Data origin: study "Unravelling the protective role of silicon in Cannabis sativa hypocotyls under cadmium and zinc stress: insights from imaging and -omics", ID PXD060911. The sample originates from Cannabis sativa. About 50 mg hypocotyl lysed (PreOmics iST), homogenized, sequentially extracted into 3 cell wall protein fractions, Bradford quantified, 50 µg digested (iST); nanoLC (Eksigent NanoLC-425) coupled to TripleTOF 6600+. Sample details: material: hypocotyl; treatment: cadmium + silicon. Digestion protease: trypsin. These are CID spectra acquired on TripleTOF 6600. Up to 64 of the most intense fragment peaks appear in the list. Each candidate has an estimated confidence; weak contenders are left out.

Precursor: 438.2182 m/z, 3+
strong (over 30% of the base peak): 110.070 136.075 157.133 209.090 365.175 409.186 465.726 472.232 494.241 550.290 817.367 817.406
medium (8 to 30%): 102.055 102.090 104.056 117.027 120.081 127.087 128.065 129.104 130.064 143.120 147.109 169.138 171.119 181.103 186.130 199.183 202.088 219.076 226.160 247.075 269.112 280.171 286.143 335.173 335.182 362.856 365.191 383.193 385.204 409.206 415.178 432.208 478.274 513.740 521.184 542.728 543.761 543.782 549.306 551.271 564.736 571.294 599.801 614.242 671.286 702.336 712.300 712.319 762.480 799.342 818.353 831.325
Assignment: EPVGLDMVHMGK
Match confidence: 99%
Molecular formula: C56H93N15O17S2
Error: +0.9 ppm
Cleavages seen: 8 of 11
Annotation: 102.055 = a1, 110.070 = H immonium, 209.090 = b2-H2O, 247.075 = internal-DM, 335.173 = y3, 383.193 = b4, 385.204 = internal-VGLD, 409.186 = y7^2, 432.208 = precursor-H2O^3, 465.726 = y8^2, 472.232 = y4, 478.274 = b5-H2O, 494.241 = y9^2, 543.782 = y10^2, 571.294 = y5, 702.336 = y6, 817.367 = y7